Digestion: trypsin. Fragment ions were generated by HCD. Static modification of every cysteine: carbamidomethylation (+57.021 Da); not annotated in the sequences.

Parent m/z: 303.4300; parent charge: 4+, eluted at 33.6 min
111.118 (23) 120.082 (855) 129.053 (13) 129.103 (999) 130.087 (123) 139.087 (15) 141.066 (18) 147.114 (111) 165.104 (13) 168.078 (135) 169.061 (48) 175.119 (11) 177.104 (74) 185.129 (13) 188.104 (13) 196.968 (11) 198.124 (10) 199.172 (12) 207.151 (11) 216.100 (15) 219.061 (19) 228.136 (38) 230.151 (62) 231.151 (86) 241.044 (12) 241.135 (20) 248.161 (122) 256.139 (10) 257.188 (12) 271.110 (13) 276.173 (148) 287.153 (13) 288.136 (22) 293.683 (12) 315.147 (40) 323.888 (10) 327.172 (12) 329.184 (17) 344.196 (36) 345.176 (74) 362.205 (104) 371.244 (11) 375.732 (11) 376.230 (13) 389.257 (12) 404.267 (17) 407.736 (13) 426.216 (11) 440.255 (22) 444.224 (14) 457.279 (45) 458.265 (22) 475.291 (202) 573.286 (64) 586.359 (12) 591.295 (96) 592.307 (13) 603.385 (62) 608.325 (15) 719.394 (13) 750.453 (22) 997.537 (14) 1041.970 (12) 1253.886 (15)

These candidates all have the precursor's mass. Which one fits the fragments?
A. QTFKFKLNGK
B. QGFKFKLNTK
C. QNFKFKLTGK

Answer: B

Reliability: very strong
Assigned peaks: 120.082 = immonium F, 129.103 = y1-H2O, 130.087 = y1-NH3, 147.114 = y1, 168.078 = b2-H2O, 169.061 = b2-NH3, 188.104 = int. NT-CO, 216.100 = int. NT, 228.136 = int. LN, 230.151 = y2-H2O, 248.161 = y2, 276.173 = int. FK, 293.683 = y5-NH3++, 315.147 = b3-H2O, 329.184 = int. LNT, 344.196 = y3-H2O, 345.176 = y3-NH3, 362.205 = y3, 375.732 = y6++, 389.257 = int. FKL, 404.267 = int. KFK, 444.224 = b4-NH3, 457.279 = y4-H2O, 458.265 = y4-NH3, 475.291 = y4, 586.359 = y5-NH3, 591.295 = b5-NH3, 603.385 = y5, 608.325 = b5, 719.394 = b6-NH3, 750.453 = y6